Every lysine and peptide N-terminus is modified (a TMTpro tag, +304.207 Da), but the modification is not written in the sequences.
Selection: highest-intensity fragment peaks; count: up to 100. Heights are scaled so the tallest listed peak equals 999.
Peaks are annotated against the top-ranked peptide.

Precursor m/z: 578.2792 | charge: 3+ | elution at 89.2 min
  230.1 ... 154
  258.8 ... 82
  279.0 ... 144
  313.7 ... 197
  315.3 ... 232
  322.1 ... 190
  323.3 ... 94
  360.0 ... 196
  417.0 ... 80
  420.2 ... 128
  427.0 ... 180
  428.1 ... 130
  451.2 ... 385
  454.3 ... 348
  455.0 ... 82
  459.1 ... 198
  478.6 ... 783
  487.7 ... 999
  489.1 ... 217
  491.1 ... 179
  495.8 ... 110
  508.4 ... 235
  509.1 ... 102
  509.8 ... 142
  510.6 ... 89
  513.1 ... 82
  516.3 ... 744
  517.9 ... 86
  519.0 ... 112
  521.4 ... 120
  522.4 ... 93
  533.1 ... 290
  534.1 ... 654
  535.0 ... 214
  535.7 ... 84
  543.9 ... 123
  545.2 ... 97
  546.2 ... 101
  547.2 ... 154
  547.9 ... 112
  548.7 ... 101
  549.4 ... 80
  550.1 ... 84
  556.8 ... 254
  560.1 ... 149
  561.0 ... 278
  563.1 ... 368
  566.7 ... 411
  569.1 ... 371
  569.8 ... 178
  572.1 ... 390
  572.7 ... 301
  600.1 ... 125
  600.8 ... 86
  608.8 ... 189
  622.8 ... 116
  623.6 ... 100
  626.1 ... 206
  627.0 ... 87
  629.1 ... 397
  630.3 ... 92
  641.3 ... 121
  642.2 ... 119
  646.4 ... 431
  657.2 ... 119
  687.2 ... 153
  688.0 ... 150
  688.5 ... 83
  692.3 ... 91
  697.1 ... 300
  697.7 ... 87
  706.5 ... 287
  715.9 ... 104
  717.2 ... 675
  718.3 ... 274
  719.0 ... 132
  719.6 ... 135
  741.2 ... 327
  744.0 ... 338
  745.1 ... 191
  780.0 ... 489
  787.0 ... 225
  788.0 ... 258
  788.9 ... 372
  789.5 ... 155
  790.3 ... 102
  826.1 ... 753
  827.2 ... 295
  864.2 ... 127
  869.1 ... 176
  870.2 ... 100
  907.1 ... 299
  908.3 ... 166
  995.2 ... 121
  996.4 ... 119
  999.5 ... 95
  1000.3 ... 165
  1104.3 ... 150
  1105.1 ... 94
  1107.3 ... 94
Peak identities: 322.1 y2+ | 459.1 y3+ | 516.3 y4+ | 629.1 y5+ | 744.0 y6+ | 907.1 y7+ | 454.3 y7++ | 534.1 b2+ | 697.1 b3+ | 826.1 b4+ | 1104.3 b6+ | 706.5 b9++ | 780.0 b10++ | 600.1 y9++ or b7-H2O++ | 572.1 p-H2O+++ | 535.0 b2+ isotope | 630.3 y5+ isotope | 745.1 y6+ isotope | 827.2 b4+ isotope | 908.3 y7+ isotope | 1105.1 b6+ isotope
Putative peptide: NDYEYDLGHFR
Certainty: near certain, 98%
Modifications: only the fixed ones | Molecular formula: C72[13C]7H110N18[15N]2O24 | Theoretical neutral mass: 1731.8177 Da | Error: -1.1 ppm | Intensity explained: 31% | Backbone bonds with an ion: 9 of 10 | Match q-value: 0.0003 | Measured neutral mass: 1731.816 Da

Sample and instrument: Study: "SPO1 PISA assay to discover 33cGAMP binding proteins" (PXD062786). The biological source of the sample is Bacillus phage SPO1. The sample: material: phage-infected cell lysate; extract: soluble protein after heat treatment (PISA); multiplexed conditions: buffer control, 3′3′-cGAMP 200 µM, 3′3′-cGG 200 µM; heat gradient 48–58 °C. The protein sample was treated with trypsin for digestion. The fragmentation method was CID, and the measurements were made on Orbitrap Eclipse. Fragments were measured at unit resolution, so match them within 0.5 m/z.